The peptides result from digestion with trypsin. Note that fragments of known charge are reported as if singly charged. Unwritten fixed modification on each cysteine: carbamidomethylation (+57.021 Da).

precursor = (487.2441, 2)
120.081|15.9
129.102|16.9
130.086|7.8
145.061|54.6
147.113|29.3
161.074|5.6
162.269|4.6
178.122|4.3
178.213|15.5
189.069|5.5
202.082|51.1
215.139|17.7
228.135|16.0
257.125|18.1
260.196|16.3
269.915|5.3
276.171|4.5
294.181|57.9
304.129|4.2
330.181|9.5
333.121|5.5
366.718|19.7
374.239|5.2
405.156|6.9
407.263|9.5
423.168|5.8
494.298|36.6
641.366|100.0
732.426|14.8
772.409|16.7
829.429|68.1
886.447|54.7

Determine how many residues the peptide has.
Its length is 9 residues.

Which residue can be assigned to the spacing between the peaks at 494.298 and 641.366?
The spacing comes out at 147.068. That corresponds to phenylalanine (F), residue mass 147.068.

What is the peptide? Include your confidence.
1. SGGMFSIFK (firm)

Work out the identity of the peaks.
y5 641.366, y7 829.429, y2 294.181, y8 886.447, b2 145.061, b3 202.082, y4 494.298, y1 147.113, y1-H2O 129.102, y6 772.409, imm F 120.081, y3 407.263, y1-NH3 130.086, internal GMFS 423.168, internal GM-CO 161.074, b4 333.121, internal GM 189.069, y2-H2O 276.171

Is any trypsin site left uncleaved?
No missed cleavages.

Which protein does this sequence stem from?
SFRICE_011777 (SFRICE_011777, A0A2H1VZ60, Spodoptera frugiperda), residues 292 to 300; number of other genes with the same peptide: 2.

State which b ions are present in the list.
b2, b3 and b4.

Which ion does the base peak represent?
The peak at m/z 641.366 belongs to y5, i.e. the last 5 residues (FSIFK), charge 1+.